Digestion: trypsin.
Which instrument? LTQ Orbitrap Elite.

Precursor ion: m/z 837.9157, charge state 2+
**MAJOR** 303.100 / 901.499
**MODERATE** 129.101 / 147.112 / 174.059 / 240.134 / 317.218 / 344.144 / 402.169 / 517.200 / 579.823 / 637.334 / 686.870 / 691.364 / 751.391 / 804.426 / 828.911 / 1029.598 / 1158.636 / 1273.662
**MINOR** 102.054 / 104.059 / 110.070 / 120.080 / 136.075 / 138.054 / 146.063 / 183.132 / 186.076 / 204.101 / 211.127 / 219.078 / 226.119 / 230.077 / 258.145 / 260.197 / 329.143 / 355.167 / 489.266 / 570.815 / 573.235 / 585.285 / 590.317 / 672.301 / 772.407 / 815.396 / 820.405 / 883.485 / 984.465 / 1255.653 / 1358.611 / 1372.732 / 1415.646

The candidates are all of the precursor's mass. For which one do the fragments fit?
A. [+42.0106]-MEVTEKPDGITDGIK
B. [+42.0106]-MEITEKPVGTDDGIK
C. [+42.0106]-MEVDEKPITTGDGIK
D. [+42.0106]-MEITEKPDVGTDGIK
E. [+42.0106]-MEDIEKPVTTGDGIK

C

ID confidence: firm
Annotated peaks:
y9: 901.499
b2: 303.100
y12: 1273.662
b3: 402.169
y1-H2O: 129.101
y3: 317.218
internal EVD: 344.144
y10: 1029.598
b4: 517.200
b1: 174.059
y13++: 686.870
y1: 147.112
p-H2O++: 828.911
y14++: 751.391
internal EK-H2O: 240.134
y7: 691.364
y11: 1158.636
y11++: 579.823
y12++: 637.334
b12: 1358.611
y6: 590.317
y9-H2O: 883.485
a1: 146.063
imm(E): 102.054
y13: 1372.732
y5: 489.266
internal EK: 258.145
internal PITTGD: 585.285
b8: 984.465
y11-H2O++: 570.815
b13: 1415.646
y12-H2O: 1255.653
y2: 260.197
internal GDG: 230.077